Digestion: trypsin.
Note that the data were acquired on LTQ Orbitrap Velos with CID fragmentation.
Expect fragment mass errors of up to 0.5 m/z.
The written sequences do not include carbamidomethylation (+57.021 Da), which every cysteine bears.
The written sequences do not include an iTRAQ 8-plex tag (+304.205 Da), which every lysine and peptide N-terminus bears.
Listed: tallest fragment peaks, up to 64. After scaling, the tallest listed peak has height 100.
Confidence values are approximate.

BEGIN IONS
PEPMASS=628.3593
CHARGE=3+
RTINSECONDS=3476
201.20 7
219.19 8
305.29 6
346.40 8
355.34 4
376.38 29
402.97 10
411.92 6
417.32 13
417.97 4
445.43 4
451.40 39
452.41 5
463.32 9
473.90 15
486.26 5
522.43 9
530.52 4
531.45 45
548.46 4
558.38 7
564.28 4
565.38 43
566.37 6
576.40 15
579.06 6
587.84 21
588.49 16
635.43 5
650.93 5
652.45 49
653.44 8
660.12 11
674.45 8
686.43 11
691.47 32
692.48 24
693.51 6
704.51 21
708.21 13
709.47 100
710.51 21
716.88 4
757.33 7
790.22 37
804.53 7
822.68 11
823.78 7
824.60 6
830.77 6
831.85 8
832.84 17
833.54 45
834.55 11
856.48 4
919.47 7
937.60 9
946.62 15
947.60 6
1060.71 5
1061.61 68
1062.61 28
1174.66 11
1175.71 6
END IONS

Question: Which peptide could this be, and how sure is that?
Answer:
1) ASLQELDLGSNK (confidence 0.99)

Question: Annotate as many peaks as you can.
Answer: y1+ = 451.40, y2+ = 565.38, y3+ = 652.45, y4+ = 709.47, y4++ = 355.34, y5+ = 822.68, y5++ = 411.92, y6+ = 937.60, b1+ = 376.38, b2+ = 463.32, b3+ = 576.40, b4+ = 704.51, b5+ = 833.54, b5++ = 417.32, b6+ = 946.62, b6++ = 473.90, b7+ = 1061.61, b7++ = 531.45, b8+ = 1174.66, b8++ = 587.84, b10++ = 660.12, b11++ = 716.88, y3-NH3+ = 635.43, y4-H2O+ = 691.47, y5-H2O+ = 804.53, b2-H2O+ = 445.43, b3-H2O+ = 558.38, b4-H2O+ = 686.43, b7-H2O++ = 522.43, b8-H2O++ = 579.06, b10-H2O++ = 650.93, b11-H2O++ = 708.21, y1+ isotope = 452.41, y2+ isotope = 566.37, y3+ isotope = 653.44, y4+ isotope = 710.51, y5+ isotope = 823.78, b5+ isotope = 834.55, b6+ isotope = 947.60, b7+ isotope = 1062.61, b8+ isotope = 1175.71

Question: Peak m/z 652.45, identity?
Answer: Peak at m/z 652.45, assigned y3+: the last 3 residues (SNK), charge 1+.

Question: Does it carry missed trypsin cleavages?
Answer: No missed sites.